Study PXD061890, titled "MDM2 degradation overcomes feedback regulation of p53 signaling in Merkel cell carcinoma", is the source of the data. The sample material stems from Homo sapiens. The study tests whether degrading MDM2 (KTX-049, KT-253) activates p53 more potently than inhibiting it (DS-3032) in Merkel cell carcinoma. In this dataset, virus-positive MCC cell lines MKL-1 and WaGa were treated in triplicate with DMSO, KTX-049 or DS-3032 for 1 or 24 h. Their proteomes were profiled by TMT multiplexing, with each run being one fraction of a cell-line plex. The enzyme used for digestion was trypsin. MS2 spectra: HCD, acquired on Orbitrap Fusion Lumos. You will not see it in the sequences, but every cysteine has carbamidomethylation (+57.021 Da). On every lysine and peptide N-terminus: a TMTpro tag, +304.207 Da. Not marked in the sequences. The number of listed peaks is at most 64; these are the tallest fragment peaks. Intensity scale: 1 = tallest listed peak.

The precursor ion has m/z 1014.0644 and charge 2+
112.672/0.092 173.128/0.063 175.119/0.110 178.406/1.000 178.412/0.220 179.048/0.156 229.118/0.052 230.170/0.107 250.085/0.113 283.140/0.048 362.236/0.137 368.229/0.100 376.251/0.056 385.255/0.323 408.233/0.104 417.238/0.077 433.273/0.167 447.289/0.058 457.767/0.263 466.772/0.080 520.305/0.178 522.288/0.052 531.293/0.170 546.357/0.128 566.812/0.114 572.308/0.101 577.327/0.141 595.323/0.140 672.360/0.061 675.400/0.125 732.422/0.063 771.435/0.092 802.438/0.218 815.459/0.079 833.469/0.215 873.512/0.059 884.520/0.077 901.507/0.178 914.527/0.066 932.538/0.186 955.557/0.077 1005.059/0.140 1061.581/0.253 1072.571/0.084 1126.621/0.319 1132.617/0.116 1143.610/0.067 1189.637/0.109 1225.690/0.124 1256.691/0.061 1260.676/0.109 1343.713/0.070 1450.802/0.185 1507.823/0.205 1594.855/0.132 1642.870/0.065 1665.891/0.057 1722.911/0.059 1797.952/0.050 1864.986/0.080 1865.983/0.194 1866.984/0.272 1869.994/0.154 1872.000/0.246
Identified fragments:
175.12,y1 +R
385.26,y3 +PL
771.44,y7
884.52,y8 +L
955.56,y9 +A
1126.62,y11 +GN
1225.69,y12 +V
1450.80,y14 +PQ
1507.82,y15 +G
1594.86,y16 +S
1665.89,y17 +A
362.24,b1 +G
433.27,b2 +A
520.31,b3 +S
577.33,b4 +G
802.44,b6 +PQ
901.51,b7 +V
1072.57,b9 +GN
1143.61,b10 +A
1256.69,b11 +L
1642.87,b15
368.23,y3-NH3
1722.91,b16-NH3
873.51,a7
1005.06,p-H2O 2+
283.14,int(GPQ)
Proposed peptides:
- GASGPQVGNALGSLEPLR (near certain, 99%)
Modified residues: only the fixed ones
Formula: C81[13C]7H148N24[15N]2O28
Calculated mass: 2026.1132 Da
Backbone bonds with an ion: 11 of 17
From protein: Actin-related protein 5 (ACTR5, Q9H9F9)
Observed mass: 2026.114 Da